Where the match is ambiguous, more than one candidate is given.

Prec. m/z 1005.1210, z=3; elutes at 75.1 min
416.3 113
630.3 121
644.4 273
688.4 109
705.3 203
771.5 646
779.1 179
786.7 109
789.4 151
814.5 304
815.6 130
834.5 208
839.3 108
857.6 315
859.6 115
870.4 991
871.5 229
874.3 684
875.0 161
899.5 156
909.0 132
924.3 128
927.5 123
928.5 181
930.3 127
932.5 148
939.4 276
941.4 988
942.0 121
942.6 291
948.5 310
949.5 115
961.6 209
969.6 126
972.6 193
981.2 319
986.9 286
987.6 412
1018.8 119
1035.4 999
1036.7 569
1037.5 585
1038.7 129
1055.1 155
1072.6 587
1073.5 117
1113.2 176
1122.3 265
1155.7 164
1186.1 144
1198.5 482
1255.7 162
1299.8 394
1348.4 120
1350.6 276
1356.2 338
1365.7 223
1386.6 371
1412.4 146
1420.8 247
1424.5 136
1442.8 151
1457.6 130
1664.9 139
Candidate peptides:
1. (+57.02)-KSAC(+57.02)PAVVAPVC(+57.02)GSDASTYSNEC(+57.02)ELQR	uncertain
2. K(+57.02)SAC(+57.02)PAVVAPVC(+57.02)GSDASTYSNEC(+57.02)ELQR	outside chance
Annotation for the leading candidate: 416.3: y3, 644.4: a6, 705.3: y5, 771.5: b7, 779.1: b15++, 786.7: y13++, 814.5: b16++, 834.5: y6, 857.6: b17++, 870.4: b8, 871.5: b8 iso1, 899.5: b18-H2O++, 941.4: b9, 948.5: y7, 949.5: y7 iso1, 981.2: b19-H2O++, 1035.4: y8, 1036.7: y18++, 1072.6: y19++, 1113.2: y20-H2O++, 1122.3: y20++, 1198.5: y9, 1255.7: y23++, 1299.8: b24++ or y10, 1356.2: b25++, 1386.6: y11, 1457.6: y12

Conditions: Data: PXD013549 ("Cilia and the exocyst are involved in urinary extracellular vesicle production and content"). The sample under study is from Canis lupus familiaris. Recorded for this sample: strain: MDCK; material: extracellular vesicles from conditioned medium; medium: MEM with 5% exosome-depleted FBS; extract: ultracentrifugation pellet, tryptic digest. The digesting enzyme was trypsin. Instrument | LTQ Orbitrap Elite. Fragments were measured at unit resolution, so match them within 0.5 m/z.